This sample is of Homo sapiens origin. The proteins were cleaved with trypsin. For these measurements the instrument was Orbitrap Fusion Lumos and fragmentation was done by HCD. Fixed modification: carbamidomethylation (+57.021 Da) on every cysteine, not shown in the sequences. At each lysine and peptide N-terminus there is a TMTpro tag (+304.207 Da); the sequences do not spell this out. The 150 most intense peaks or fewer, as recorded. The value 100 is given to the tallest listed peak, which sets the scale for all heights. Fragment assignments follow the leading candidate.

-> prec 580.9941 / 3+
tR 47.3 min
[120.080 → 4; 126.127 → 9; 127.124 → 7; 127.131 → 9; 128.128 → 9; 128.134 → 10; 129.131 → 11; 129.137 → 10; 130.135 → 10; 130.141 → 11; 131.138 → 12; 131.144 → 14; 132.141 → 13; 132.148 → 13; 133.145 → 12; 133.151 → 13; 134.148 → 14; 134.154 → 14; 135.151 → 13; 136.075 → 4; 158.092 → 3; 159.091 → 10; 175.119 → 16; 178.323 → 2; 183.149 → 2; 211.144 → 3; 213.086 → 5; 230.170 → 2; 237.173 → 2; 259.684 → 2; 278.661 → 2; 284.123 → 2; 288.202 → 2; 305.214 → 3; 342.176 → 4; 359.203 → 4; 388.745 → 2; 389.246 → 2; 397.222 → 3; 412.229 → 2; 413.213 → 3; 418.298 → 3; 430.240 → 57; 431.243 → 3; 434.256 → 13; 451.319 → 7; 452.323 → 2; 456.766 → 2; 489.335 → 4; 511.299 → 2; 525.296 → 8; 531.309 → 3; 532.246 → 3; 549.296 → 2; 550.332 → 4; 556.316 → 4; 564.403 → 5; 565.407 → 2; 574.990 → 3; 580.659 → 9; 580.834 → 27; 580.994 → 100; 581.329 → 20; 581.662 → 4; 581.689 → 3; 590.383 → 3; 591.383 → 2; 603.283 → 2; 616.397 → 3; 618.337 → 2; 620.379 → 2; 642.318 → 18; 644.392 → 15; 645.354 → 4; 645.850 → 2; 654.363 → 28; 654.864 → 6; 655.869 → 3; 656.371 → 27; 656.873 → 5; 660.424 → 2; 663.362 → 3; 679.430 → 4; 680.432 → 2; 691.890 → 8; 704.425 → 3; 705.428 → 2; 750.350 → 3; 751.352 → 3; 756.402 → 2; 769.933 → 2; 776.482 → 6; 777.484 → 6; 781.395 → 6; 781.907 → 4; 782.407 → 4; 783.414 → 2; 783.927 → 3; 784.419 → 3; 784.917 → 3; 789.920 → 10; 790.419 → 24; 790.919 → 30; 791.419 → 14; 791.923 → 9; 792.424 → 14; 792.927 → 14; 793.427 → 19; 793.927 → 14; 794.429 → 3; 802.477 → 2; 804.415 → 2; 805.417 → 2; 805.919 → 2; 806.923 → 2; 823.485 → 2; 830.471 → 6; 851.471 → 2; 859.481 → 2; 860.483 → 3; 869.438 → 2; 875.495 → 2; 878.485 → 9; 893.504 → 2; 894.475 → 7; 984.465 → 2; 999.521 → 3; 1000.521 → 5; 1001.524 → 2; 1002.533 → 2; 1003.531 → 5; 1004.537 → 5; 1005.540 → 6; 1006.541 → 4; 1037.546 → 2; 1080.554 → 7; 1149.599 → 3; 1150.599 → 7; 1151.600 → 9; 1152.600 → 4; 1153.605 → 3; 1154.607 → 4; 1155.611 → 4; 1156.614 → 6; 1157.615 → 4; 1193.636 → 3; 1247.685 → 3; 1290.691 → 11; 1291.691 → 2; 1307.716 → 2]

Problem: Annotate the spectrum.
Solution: y1 +R at 175.12, y3 +PS at 359.20, y4 +A at 430.24, y6 +PD at 642.32, y9^2 +WIR at 549.30, y11 +PL at 1307.72, y11^2 at 654.36, b1 +E at 434.26, b2 +P at 531.31, b3 +L at 644.39, b4 +W at 830.47, b6^2 +IR at 550.33, b8^2 +PD at 656.37, b9^2 +A at 691.89, b11^2 +PS at 783.93, y1-NH3 at 158.09, y3-NH3 at 342.18, y4-H2O at 412.23, y4-NH3 at 413.21, y7-NH3 at 781.40, y8-NH3 at 894.48, y9-NH3 at 1080.55, y10-NH3 at 1193.64, y11-NH3 at 1290.69, y11-H2O^2 at 645.35, a3 at 616.40, a4 at 802.48, prec-H2O^3 at 574.99, prec^3 at 580.99, int(PL-CO) at 183.15, int(PL) at 211.14, int(PD) at 213.09, int(PDA) at 284.12, int(PLW) at 397.22, imm(W) at 159.09, whole tag at 305.21, reporter at 126.13, reporter at 127.12, reporter at 127.13, reporter at 128.13, reporter at 128.13, reporter at 129.13, reporter at 129.14, reporter at 130.14, reporter at 130.14, reporter at 131.14, reporter at 131.14, reporter at 132.14, reporter at 132.15, reporter at 133.15, reporter at 133.15, reporter at 134.15, reporter at 134.15, reporter at 135.15, y4 M+1 at 431.24, prec^3 M+1 at 581.33, prec^3 M+2 at 581.66, y11-H2O^2 M+1 at 645.85, y11^2 M+1 at 654.86, b8^2 M+1 at 656.87, y11-NH3 M+1 at 1291.69

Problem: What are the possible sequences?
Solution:
  EPLWIRPDAPSR	confident, 99%

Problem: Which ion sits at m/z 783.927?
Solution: m/z 783.927, ion b11^2, the first 11 residues (EPLWIRPDAPS), charge 2+.

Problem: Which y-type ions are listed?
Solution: y1, y3, y4, y6, y9 and y11.

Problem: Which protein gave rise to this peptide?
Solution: Cystathionine beta-synthase (CBS, P35520), residues 40 to 51.